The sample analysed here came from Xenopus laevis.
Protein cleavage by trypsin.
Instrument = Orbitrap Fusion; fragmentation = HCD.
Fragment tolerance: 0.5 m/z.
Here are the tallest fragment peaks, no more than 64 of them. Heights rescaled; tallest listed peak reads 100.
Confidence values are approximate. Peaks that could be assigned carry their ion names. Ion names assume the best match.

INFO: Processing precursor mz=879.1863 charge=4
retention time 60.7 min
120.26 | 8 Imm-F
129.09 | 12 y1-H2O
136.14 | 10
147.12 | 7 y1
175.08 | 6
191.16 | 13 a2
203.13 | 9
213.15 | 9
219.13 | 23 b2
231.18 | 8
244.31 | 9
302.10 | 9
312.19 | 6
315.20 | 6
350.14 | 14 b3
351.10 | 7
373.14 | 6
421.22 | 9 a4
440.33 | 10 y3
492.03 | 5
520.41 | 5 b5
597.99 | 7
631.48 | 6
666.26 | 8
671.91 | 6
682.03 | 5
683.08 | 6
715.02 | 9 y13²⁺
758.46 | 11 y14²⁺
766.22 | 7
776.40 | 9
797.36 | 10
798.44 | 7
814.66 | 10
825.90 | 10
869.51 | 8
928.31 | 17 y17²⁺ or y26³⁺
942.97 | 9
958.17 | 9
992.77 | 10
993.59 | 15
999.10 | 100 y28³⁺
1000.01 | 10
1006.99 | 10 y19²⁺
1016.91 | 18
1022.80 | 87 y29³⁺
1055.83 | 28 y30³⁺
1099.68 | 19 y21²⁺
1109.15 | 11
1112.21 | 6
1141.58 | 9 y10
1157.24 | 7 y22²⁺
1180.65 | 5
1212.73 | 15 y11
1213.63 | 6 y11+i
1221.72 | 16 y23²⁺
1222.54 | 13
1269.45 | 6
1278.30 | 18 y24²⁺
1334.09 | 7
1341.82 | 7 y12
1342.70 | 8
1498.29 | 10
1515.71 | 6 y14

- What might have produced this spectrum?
  FAMVAPDVQIEDGKGTILISSEAGETDANNHRK
Confidence: almost certain

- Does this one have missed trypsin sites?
  missed=2; after K14 and R32.

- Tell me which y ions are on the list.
  y1, y3, y10, y11, y12, y13, y14, y19, y21, y22, y23, y24, y28, y29 and y30.